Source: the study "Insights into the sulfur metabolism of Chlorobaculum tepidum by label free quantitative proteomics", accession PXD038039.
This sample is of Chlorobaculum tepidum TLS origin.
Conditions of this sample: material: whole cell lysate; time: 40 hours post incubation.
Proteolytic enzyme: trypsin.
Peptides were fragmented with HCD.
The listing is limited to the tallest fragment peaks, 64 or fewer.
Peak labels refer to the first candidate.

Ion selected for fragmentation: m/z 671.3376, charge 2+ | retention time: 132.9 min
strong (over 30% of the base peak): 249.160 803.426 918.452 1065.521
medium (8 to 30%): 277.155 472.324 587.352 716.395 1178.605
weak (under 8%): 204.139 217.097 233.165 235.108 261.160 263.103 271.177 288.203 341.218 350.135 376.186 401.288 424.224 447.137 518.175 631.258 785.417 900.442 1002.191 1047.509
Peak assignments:
  288.203 y2 +IR
  401.288 y3 +L
  472.324 y4 +A
  587.352 y5 +D
  716.395 y6 +E
  803.426 y7 +S
  918.452 y8 +D
  1065.521 y9 +F
  1178.605 y10 +L
  277.155 b2 +YL
  424.224 b3 +F
  271.177 y2-NH3
  785.417 y7-H2O
  900.442 y8-H2O
  1047.509 y9-H2O
  249.160 a2
  233.165 internal-LF-CO
  235.108 internal-FD-CO
  261.160 internal-LF
  263.103 internal-FD
  350.135 internal-FDS
  376.186 internal-LFD
  447.137 internal-DSED
Leading candidate: YLFDSEDALIR - 0.99
Mods: none
Molecular formula: C61H92N14O20
Precursor mass error: -0.4 ppm
Bonds covered: 9 of 10
From protein: ATP-dependent Clp protease, ATP-binding subunit ClpC (clpC, Q8KFX9)
Residues: 583-593
Measured neutral mass: 1340.661 Da
Residues the ladder does not order: I10-R11